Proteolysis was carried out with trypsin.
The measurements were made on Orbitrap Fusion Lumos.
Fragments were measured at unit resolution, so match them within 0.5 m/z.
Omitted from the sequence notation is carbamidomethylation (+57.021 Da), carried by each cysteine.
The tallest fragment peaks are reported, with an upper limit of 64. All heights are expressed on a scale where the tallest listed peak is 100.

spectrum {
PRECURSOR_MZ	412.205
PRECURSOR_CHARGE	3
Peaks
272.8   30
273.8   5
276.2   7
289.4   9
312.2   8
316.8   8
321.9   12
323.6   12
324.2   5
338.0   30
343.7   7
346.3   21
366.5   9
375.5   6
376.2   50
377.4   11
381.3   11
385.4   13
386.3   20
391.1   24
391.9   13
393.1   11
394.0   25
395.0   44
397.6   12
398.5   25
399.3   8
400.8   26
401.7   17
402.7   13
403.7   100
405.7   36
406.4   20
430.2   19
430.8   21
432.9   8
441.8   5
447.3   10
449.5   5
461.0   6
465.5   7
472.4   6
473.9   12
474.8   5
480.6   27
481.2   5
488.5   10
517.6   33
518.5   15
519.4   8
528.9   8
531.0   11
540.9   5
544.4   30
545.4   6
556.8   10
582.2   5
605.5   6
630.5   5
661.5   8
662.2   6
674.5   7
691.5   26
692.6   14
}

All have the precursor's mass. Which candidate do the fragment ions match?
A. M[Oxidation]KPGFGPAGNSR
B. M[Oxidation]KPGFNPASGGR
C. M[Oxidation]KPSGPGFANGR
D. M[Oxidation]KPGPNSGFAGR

Answer: B
Matched b and y ions by option: 10 for A, 13 for B, 6 for C and 6 for D.

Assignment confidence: 0.98
Labelled peaks:
272.8	y6²⁺
276.2	b2
289.4	y3 or b5²⁺
346.3	b6²⁺
376.2	y4
377.4	y4 iso1
395.0	b7²⁺
447.3	y5
473.9	b9²⁺
480.6	y10²⁺
531.0	b11²⁺
544.4	y6 or y11²⁺
691.5	b6
692.6	b6 iso1